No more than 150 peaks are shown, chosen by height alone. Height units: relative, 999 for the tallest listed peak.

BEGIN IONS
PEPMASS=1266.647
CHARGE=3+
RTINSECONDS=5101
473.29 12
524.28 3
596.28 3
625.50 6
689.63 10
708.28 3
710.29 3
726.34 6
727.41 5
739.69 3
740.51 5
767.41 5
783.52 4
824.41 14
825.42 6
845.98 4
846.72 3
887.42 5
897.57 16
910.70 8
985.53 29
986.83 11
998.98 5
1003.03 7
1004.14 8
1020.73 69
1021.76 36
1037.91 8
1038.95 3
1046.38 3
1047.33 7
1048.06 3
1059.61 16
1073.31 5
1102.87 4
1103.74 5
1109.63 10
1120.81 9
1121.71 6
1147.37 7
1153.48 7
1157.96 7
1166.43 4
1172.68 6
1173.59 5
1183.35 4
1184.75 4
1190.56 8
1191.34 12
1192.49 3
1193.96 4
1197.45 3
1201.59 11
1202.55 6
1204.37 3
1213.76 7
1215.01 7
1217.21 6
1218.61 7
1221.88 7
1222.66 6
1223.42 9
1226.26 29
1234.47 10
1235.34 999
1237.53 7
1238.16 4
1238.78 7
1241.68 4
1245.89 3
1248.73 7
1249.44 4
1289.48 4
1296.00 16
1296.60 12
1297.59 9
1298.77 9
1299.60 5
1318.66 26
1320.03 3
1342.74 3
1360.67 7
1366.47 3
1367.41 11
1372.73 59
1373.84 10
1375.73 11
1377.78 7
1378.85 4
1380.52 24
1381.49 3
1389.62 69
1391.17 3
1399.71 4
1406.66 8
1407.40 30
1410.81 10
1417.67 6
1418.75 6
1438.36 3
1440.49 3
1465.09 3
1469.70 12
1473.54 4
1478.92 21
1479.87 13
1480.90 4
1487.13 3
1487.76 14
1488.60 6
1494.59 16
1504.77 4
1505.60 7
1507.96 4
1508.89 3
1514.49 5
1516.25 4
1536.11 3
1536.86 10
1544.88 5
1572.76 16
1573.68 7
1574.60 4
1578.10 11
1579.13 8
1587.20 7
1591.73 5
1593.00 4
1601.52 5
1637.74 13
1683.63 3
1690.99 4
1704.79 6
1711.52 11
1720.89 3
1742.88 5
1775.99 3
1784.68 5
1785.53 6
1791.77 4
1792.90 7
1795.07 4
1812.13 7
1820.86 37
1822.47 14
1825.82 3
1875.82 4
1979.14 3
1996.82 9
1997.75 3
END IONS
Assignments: no assignments
Match: not identified

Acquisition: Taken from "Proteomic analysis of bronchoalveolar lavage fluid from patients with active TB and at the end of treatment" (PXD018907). The sample analysed here came from Homo sapiens. Protein cleavage by trypsin. How were the spectra acquired? On Orbitrap Fusion Lumos, using CID. Fragments were measured at unit resolution, so match them within 0.5 m/z.